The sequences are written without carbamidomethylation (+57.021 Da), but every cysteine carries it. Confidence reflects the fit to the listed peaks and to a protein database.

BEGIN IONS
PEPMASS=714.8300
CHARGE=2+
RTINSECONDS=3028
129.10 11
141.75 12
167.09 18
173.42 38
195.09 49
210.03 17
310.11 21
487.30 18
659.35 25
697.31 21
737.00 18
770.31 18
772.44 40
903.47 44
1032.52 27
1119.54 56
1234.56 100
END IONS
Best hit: GHDSEMIGDLQAR (prob. 99%)
Molecular formula: C57H93N19O22S
Error: -0.6 ppm
Matched intensity: 78%
Bond coverage: 7 of 12
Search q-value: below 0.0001
Protein: Rho-associated protein kinase 1 (ROCK1, Q13464)
Observed mass: 1427.645 Da
Order taken from the database: G1-H2, G8-D9, L10-R13
Ions assigned: 487.30 y4, 659.35 y6, 772.44 y7, 903.47 y8, 1032.52 y9, 1119.54 y10, 1234.56 y11, 195.09 b2, 310.11 b3, 770.31 b7, 167.09 a2

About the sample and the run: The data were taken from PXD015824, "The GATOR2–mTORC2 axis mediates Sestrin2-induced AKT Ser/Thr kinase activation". Sampled organism(s): Homo sapiens. The sample: strain: HepG2; material: cell lysate; extract: anti-Flag pull-down; time: 24 h after adenovirus. The peptides result from digestion with trypsin. Tandem mass spectra were obtained on Orbitrap Fusion by means of HCD fragmentation.